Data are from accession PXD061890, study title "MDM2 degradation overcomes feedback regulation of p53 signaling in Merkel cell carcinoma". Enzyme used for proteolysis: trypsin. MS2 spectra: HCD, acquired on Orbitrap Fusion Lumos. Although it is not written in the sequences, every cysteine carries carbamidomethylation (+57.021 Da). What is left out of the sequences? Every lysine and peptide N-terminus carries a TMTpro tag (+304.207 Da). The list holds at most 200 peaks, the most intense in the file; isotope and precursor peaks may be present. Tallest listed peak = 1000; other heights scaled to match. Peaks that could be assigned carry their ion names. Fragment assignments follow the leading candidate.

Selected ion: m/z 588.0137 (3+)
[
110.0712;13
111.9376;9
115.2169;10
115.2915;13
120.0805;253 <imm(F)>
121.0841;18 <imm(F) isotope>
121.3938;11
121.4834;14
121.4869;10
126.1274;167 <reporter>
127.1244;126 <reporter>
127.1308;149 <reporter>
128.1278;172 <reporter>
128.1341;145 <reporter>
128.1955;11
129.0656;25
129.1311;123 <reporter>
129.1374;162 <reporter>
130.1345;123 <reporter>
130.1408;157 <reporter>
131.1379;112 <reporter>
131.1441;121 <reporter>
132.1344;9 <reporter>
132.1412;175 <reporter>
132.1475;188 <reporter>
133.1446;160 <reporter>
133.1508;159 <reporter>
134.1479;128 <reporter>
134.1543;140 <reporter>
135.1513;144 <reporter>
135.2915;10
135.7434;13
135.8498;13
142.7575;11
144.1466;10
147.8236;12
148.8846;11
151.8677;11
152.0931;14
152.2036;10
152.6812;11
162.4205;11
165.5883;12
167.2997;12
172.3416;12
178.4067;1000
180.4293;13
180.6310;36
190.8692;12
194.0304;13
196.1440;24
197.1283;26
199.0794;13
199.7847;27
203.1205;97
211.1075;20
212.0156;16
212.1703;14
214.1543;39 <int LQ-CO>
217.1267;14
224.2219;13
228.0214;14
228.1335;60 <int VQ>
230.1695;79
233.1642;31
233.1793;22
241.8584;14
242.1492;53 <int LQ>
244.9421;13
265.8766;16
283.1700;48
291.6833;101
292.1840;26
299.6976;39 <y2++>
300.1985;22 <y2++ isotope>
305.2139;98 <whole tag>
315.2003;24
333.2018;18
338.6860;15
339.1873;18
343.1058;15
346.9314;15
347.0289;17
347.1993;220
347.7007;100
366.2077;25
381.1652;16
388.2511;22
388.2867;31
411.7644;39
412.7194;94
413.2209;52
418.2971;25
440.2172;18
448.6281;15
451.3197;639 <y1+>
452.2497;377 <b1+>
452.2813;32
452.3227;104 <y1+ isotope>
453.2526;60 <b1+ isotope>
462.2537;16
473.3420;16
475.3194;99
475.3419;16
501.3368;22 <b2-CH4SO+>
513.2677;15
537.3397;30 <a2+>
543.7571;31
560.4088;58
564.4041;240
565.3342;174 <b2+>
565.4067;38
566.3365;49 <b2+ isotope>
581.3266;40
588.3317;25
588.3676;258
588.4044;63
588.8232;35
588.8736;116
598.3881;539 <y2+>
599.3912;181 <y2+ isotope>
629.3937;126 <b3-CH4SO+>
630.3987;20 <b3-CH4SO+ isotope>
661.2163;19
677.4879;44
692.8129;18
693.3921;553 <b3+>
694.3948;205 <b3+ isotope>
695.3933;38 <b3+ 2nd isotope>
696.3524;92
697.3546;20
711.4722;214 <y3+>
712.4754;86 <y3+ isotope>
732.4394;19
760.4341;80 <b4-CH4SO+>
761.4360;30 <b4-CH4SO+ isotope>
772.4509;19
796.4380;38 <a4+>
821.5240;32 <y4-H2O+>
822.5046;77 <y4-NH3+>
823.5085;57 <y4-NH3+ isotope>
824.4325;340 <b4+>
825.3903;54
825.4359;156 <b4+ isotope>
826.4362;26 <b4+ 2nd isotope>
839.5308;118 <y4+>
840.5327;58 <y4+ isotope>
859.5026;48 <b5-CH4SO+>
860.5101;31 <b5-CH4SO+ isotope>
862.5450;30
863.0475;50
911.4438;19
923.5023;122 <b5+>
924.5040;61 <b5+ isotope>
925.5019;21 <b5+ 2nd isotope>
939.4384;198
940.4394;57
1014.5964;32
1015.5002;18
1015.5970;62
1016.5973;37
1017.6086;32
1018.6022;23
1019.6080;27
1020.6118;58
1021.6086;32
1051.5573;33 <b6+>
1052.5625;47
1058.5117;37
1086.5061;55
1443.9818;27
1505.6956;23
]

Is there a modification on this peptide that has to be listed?
Yes; oxidation on M1.

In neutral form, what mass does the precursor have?
1761.019 Da, calculated as (m/z − 1.00728) × 3.

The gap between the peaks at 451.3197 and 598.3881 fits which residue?
The difference is 147.0684, which corresponds to phenylalanine (F), residue mass 147.0684.

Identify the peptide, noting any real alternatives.
M[+15.9949]LQMVQLFK, probability 99%

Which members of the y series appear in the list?
y1, y2, y3 and y4.

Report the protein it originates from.
SEC14 domain and spectrin repeat-containing protein 1 (SESTD1, Q86VW0), residues 493 to 501.

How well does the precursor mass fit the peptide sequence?
The computed m/z is 588.0132; the error is therefore +0.8 ppm.